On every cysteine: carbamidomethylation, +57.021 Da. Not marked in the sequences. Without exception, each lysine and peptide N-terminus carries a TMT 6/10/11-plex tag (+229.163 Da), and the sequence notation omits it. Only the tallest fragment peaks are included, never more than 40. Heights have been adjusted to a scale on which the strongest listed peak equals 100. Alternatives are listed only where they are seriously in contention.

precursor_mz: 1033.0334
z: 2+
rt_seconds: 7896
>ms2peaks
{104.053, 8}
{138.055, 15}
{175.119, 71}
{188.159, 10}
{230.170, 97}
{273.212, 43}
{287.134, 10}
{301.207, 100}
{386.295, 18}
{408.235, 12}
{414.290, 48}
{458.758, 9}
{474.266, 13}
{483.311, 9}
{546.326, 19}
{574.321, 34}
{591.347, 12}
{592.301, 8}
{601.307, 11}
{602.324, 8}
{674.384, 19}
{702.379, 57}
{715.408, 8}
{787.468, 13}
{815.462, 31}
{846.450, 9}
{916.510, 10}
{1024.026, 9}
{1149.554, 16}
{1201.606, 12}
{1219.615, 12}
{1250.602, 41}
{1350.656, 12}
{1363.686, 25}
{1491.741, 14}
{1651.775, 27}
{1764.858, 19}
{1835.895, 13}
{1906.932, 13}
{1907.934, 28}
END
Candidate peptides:
  ALCQITDSTMLQAVER (prob. 0.99)
Modifications: only the fixed ones
Calculated mass: 2064.0547 Da
Mass error: -1.2 ppm
Explained intensity: 85%
Protein: Coatomer subunit gamma-1 (Copg1, Q9QZE5)
Organism: Mus musculus
Neutral mass: 2064.052 Da
Residues whose order the peaks leave open: D7-T9, A13-E15
Fragment ions: 104.053: immonium M; 175.119: y_1; 230.170: cleaved tag; 273.212: a_1; 287.134: y_2-NH3; 301.207: b_1; 386.295: a_2; 414.290: b_2; 474.266: y_4; 546.326: a_3; 574.321: b_3; 602.324: y_5; 674.384: a_4; 702.379: b_4; 715.408: y_6; 787.468: a_5; 815.462: b_5; 846.450: y_7; 916.510: b_6; 1024.026: prec-H2O²⁺; 1149.554: y_10; 1201.606: b_9-H2O; 1219.615: b_9; 1250.602: y_11; 1350.656: b_10; 1363.686: y_12; 1491.741: y_13; 1651.775: y_14; 1764.858: y_15

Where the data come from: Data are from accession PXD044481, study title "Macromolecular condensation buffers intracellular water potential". The sample was prepared from Mus musculus. Sample conditions: material: primary lung fibroblasts; tmt channels: control, hypoosmotic, hyperosmotic, low temperature, high temperature (duplicates) mixed in one run. The sample was digested using trypsin. The instrument in this experiment was Q Exactive; ions were fragmented by HCD.